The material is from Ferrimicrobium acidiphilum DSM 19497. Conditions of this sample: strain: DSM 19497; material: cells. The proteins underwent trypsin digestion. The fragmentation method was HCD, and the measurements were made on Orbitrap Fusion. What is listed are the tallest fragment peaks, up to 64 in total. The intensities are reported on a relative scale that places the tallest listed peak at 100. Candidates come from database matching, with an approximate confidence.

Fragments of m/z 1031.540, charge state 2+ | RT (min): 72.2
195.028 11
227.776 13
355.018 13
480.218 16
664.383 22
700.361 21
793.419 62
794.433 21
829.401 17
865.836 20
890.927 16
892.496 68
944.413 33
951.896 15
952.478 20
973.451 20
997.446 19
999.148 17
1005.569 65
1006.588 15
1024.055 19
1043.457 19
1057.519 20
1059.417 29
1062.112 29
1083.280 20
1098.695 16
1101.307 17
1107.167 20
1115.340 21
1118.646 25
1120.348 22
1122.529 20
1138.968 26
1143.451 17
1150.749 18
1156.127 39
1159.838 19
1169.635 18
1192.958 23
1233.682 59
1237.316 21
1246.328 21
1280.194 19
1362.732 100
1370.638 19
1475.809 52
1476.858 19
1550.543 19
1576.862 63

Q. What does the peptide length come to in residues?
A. Its length is 19 residues.

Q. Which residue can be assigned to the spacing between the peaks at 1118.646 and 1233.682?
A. The interval measures 115.036 and matches aspartate (D), residue mass 115.027.

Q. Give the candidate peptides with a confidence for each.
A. LDAGETLEDLLVEAFATVR
Estimated confidence: 99%

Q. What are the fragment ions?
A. {"y6+": 664.38, "b7+": 700.36, "y7+": 793.42, "b8+": 829.40, "y8+": 892.50, "b9+": 944.41, "y9+": 1005.57, "b10+": 1057.52, "y10+": 1118.65, "y11+": 1233.68, "y12+": 1362.73, "y13+": 1475.81, "y14+": 1576.86}